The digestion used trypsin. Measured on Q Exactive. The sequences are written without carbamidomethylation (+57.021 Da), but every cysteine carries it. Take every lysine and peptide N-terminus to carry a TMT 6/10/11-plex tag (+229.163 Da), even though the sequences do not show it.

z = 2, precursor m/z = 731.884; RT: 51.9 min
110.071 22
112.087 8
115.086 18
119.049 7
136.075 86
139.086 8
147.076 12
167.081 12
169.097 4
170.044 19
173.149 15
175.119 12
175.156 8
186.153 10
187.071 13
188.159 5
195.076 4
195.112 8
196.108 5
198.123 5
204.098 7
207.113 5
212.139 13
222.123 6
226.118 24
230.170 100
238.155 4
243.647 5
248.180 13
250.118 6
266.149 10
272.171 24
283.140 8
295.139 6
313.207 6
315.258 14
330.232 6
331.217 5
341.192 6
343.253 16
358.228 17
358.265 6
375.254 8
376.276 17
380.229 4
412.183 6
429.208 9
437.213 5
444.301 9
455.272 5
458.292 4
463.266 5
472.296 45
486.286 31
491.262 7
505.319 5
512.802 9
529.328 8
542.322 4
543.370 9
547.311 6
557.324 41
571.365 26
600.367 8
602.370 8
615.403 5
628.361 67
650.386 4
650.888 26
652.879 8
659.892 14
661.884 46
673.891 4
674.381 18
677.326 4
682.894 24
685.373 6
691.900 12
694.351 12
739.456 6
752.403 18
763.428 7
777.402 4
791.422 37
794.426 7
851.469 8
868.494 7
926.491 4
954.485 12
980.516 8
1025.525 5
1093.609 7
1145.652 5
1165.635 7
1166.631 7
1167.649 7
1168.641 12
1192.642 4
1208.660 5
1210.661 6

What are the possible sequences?
LEVPAERS(ph)PR (very strong, 99%)

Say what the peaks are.
175.119 y1
272.171 y2
343.253 b1
472.296 b2
571.365 b3
739.456 b5
868.494 b6
512.802 b7^2+
341.192 y3-H3PO4
794.426 y7-H3PO4
1093.609 b8-H3PO4
547.311 b8-H3PO4^2+
315.258 a1
444.301 a2
543.370 a3
682.894 p-H3PO4^2+
112.087 imm R-NH3
230.170 cleaved tag

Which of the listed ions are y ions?
y1 and y2.

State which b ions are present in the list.
b1, b2, b3, b5, b6 and b7.

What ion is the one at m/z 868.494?
You are looking at b6 at m/z 868.494, which corresponds to the first 6 residues (LEVPAE), charge 1+.